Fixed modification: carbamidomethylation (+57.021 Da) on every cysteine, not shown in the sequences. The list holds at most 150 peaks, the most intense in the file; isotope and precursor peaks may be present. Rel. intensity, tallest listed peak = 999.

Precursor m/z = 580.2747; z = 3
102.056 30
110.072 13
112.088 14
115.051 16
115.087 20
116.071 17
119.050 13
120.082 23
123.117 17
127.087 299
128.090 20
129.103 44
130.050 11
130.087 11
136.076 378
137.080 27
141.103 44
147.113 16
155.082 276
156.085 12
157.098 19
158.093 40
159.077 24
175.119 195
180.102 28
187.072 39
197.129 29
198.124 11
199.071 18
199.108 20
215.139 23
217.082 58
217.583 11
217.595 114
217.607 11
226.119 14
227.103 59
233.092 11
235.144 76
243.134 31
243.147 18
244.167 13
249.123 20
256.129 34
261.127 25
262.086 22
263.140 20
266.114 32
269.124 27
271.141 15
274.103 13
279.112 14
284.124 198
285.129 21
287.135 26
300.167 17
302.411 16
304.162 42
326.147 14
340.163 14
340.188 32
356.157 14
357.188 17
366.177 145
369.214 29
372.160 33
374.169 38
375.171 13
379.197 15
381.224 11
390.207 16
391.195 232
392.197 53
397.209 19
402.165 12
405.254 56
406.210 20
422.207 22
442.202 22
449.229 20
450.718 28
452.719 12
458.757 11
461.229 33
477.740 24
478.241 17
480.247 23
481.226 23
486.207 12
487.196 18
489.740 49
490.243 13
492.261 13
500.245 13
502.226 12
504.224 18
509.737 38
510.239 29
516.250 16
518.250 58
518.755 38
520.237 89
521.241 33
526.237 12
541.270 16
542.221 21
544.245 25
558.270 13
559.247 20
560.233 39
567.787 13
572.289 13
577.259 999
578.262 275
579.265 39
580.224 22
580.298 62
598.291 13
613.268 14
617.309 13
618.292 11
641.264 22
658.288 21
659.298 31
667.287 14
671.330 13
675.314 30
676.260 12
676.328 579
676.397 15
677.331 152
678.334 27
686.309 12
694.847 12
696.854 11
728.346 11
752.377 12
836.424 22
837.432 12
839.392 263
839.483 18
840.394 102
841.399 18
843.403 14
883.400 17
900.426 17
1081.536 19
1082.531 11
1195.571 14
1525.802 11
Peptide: GPELM[Oxidation]NK[GG]YVGESER [99%]
Intensity explained: 78% | Observed mass: 1737.802 Da | Residues the ladder does not order: G1-P2
Labelled peaks:
175.119 y1
304.162 y2
391.195 y3
520.237 y4
577.259 y5
676.328 y6
839.392 y7
1081.536 y8
541.270 y8^2
1195.571 y9
598.291 y9^2
728.346 y11^2
155.082 b2
284.124 b3
397.209 b4
544.245 b5
658.288 b6
900.426 b7
450.718 b7^2
158.093 y1-NH3
287.135 y2-NH3
374.169 y3-NH3
502.226 y4-H2O
559.247 y5-H2O
560.233 y5-NH3
659.298 y6-NH3
266.114 b3-H2O
379.197 b4-H2O
480.247 b5-CH4SO
526.237 b5-H2O
641.264 b6-NH3
836.424 b7-CH4SO
883.400 b7-NH3
442.202 b7-NH3^2
127.087 a2
256.129 a3
369.214 a4
516.250 a5
129.103 internal VG-CO
157.098 internal VG
159.077 internal GE-CO
187.072 internal GE
199.071 internal ES-H2O
199.108 internal PE-CO
215.139 internal EL-CO
217.082 internal ES
227.103 internal PE
235.144 internal YV-CO
243.134 internal EL
261.127 internal LM[Oxidation]
262.086 internal M[Oxidation]N
263.140 internal YV
274.103 internal GES
340.188 internal PEL
357.188 internal NK[GG]
375.171 internal LM[Oxidation]N
406.210 internal K[GG]Y
504.224 internal M[Oxidation]NK[GG]
617.309 internal LM[Oxidation]NK[GG]
667.287 internal M[Oxidation]NK[GG]Y
843.403 internal PELM[Oxidation]NK[GG]
102.056 imm(E)
112.088 imm(R-NH3)
136.076 imm(Y)
128.090 a2 isotope
137.080 imm(Y) isotope
156.085 b2 isotope
285.129 b3 isotope
392.197 y3 isotope
521.241 y4 isotope
578.262 y5 isotope
579.265 y5 2nd isotope
677.331 y6 isotope
678.334 y6 2nd isotope
837.432 b7-CH4SO isotope
840.394 y7 isotope
841.399 y7 2nd isotope
1082.531 y8 isotope

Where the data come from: Taxon: Homo sapiens. Sample conditions: strain: U2OS; material: cells; treatment: MG132 (proteasome inhibitor); dose: 10 µM; time: 4 h; medium: DMEM with 10% fetal bovine serum; extract: diGly (K-ε-GG) antibody enrichment; fraction: pool P2. Enzyme used for proteolysis: trypsin. Acquisition details: instrument Q Exactive, fragmentation HCD.